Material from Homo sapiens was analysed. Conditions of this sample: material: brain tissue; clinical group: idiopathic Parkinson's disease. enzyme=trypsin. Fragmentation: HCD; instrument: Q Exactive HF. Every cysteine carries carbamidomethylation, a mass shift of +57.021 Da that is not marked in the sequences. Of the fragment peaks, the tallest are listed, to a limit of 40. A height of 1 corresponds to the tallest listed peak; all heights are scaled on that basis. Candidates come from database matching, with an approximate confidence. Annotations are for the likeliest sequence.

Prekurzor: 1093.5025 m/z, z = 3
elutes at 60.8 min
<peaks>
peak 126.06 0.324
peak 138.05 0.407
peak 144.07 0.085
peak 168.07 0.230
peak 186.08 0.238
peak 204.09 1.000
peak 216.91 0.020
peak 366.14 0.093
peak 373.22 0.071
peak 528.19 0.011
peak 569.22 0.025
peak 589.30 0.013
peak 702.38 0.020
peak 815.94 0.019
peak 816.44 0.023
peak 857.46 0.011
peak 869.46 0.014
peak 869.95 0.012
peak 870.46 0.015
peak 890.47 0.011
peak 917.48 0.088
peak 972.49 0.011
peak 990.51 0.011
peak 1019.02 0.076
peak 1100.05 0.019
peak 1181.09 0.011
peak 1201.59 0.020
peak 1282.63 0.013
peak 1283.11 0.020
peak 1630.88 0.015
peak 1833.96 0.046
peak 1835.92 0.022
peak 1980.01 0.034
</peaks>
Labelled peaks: 373.22 = y3 +PTR, 589.30 = y5 +TD, 702.38 = y6 +I, 138.05 = ox HexNAc fragment, 144.07 = ox HexNAc fragment, 168.07 = ox HexNAc-2H2O, 186.08 = ox HexNAc-H2O, 204.09 = ox HexNAc, 366.14 = ox HexHexNAc, 528.19 = ox Hex2HexNAc, 815.94 = Y0 2+, 917.48 = Y1 2+, 990.51 = Y1+Fuc 2+, 1019.02 = Y2 2+, 1100.05 = Y3 2+, 1181.09 = Y4 2+, 1630.88 = Y0, 1833.96 = Y1, 1980.01 = Y1+Fuc, 816.44 = Y0 2+ 13C
First choice: GKAN[Glycan:HexNAc5Hex3Fuc1]STGTLVITDPTR
Confidence: very likely
PTMs: an N-glycan of composition HexNAc5Hex3Fuc1 on N4; Bond coverage: 3 of 15; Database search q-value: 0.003; Taxon: Homo sapiens; Residues the ladder does not order: G1-V10, T12-D13, P14-R16